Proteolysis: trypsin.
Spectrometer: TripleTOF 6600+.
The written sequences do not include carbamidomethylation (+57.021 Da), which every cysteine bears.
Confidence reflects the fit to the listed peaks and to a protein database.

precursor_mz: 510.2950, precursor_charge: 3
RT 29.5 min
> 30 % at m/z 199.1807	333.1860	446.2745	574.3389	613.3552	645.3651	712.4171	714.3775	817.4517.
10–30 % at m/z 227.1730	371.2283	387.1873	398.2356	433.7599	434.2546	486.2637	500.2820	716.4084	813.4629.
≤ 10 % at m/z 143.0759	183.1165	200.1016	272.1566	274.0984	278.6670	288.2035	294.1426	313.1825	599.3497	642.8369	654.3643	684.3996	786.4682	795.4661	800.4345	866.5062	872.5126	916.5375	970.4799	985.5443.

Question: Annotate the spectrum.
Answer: 817.4517 [y8]; 645.3651 [y6]; 333.1860 [y3]; 446.2745 [y4]; 574.3389 [y5]; 199.1807 [a2]; 712.4171 [b7]; 613.3552 [b6]; 716.4084 [y7]; 227.1730 [b2]; 387.1873 [int(LDSA)]; 371.2283 [int(SALV)]; 813.4629 [b8]; 795.4661 [b8-H2O]; 866.5062 [b9-H2O]; 200.1016 [int(AQ)]; 278.6670 [y5-H2O 2+]; 642.8369 [y13-H2O 2+]; 800.4345 [y8-NH3]; 916.5375 [y9]

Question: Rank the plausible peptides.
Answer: ILDSALVTAAQLASR [very strong]